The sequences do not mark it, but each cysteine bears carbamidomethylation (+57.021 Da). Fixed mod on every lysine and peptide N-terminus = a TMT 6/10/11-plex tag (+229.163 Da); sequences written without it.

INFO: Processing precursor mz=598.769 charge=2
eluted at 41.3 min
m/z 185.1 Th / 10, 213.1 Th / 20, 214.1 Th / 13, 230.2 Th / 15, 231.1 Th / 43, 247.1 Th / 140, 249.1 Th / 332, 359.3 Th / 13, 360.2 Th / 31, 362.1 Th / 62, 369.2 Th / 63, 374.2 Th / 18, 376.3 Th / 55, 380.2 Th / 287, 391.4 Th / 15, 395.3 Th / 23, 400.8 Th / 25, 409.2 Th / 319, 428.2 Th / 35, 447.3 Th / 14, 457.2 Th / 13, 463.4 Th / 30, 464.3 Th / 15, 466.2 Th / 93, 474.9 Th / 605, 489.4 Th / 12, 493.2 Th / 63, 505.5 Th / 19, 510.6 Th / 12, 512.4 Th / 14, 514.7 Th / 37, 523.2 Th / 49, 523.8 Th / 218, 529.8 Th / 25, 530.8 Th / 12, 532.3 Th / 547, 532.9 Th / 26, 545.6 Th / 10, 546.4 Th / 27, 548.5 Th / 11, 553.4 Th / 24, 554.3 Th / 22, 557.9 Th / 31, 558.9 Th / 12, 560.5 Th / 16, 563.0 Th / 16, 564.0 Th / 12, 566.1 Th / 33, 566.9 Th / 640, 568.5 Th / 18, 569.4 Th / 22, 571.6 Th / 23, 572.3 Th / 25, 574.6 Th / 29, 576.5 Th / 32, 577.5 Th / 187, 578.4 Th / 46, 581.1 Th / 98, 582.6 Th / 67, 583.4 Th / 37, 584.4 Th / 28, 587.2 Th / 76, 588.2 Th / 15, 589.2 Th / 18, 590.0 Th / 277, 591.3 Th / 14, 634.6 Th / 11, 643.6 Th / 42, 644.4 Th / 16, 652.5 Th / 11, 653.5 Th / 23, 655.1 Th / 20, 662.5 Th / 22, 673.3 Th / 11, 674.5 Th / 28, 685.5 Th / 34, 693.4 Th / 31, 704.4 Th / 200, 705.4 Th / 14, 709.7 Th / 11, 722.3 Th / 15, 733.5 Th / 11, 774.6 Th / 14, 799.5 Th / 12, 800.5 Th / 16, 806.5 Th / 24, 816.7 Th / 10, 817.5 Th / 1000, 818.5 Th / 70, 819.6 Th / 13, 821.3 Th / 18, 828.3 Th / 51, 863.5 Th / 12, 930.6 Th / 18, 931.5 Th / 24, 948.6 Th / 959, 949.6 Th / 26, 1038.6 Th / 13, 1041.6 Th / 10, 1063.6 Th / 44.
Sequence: GSTDNLMDD (near certain)
Modifications: only the fixed ones
Molecular formula: C44[13C]4H78N11[15N]O21S
Calculated mass: 1195.5230 Da
Cleavages seen: 4 of 8
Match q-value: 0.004
From protein: T-complex protein 1 subunit theta (CCT8, P50990)
Location: 379-387
Protein's organism: Homo sapiens
Measured neutral mass: 1195.523 Da
Peptide ends: one end was not made by the enzyme
Residues whose order the peaks leave open: G1-N5
Ion assignments: 817.5 = b6, 948.6 = b7, 249.1 = y2, 380.2 = y3, 590.0 = parent-H2O^2+, 704.4 = b5, 818.5 = b6 isotope, 493.2 = y4, 362.1 = y3-H2O, 1063.6 = b8, 231.1 = y2-H2O, 949.6 = b7 isotope, 572.3 = b4-H2O, 931.5 = b7-NH3, 705.4 = b5 isotope

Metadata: Sample: Homo sapiens. The proteins were cleaved with trypsin. Fragmentation was carried out by CID, with Orbitrap Fusion Lumos as the instrument. The fragment scans are low resolution (about ±0.5 m/z).